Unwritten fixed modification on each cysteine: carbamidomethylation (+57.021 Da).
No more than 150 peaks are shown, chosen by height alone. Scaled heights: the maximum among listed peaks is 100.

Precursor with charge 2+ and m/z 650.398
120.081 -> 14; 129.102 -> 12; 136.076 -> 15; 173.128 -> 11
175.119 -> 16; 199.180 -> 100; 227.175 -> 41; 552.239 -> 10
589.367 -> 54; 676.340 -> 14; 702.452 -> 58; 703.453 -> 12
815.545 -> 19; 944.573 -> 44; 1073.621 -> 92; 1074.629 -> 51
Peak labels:
175.119 → y1 +R
589.367 → y5
702.452 → y6 +I
944.573 → y8 +EL
1073.621 → y9 +E
227.175 → b2 +II
199.180 → a2
703.453 → y6 M+1
1074.629 → y9 M+1
Candidate sequences:
1. IIEELITVITR (0.99)
Modified residues: none; Chemical formula: C59H106N14O18; Bond coverage: 5 of 10; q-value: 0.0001; Protein match: Prenylcysteine lyase domain-containing protein (LOC101250000, A0A3Q7JBK4); Residues: 219-229; Order not fixed by the main ion series: E4-L5, T7-T10

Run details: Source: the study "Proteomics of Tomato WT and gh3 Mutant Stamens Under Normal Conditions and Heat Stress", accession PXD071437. Taxon: Solanum lycopersicum. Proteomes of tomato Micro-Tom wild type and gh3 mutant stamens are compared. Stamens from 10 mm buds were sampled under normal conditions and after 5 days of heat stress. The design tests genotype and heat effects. Sample details: strain: Micro-Tom; material: stamens from 10 mm floral buds. Peptides were produced with trypsin as the protease. Mass spectrometer used: Q Exactive.